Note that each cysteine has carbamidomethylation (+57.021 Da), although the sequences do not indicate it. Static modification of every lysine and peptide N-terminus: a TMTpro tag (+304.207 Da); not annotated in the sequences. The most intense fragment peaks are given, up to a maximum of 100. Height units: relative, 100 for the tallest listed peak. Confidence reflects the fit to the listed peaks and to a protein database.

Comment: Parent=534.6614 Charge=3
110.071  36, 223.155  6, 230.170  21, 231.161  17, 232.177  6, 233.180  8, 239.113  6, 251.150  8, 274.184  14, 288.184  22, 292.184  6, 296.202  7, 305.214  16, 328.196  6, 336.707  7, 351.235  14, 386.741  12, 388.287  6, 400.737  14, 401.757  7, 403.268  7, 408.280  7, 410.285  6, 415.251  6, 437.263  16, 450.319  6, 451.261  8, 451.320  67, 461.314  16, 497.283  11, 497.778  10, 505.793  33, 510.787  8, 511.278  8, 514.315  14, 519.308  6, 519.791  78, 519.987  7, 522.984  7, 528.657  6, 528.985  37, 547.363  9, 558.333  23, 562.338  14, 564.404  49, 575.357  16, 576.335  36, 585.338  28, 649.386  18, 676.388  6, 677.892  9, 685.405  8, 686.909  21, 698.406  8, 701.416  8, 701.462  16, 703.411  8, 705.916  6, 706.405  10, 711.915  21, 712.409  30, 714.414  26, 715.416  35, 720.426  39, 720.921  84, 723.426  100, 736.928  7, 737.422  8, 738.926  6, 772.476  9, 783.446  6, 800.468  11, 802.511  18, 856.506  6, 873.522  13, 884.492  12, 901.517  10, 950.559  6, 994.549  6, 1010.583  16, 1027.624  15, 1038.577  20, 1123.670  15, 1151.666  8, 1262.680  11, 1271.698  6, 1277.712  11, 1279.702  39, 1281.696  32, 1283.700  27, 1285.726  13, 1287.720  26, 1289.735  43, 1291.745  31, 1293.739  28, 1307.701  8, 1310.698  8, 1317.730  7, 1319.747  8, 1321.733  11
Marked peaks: 451.320: y1, 564.404: y2, 701.462: y3, 351.235: y3^2+, 802.511: y4, 401.757: y4^2+, 1027.624: y6, 514.315: y6^2+, 461.314: b1, 231.161: b1^2+, 575.357: b2, 288.184: b2^2+, 336.707: b3^2+, 800.468: b4, 400.737: b4^2+, 901.517: b5, 451.261: b5^2+, 1038.577: b6, 519.791: b6^2+, 1151.666: b7, 576.335: b7^2+, 1010.583: y6-17, 558.333: b2-17, 328.196: b3-17^2+, 783.446: b4-17, 884.492: b5-17, 510.787: b6-18^2+, 511.278: b6-17^2+, 547.363: a2, 772.476: a4, 873.522: a5, 1123.670: a7, 528.657: precursor-18^3+, 528.985: precursor-17^3+, 110.071: imm(H), 305.214: cleaved tag
Peptide matches:
* RNPQTHLK: near certain
Calculated mass: 1600.9659 Da | Mass error: -2.2 ppm | Explained intensity: 39% | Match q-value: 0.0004 | Neutral mass: 1600.962 Da | Order not fixed by the main ion series: none

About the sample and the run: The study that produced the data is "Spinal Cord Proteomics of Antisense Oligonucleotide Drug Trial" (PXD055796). The sample was taken from Homo sapiens. Experimental condition: run type: fraction series; material: spinal cord tissue; extract: high-pH reversed-phase peptide fraction; fraction: 05. The peptides result from digestion with trypsin. The instrument in this experiment was Orbitrap Astral; ions were fragmented by HCD.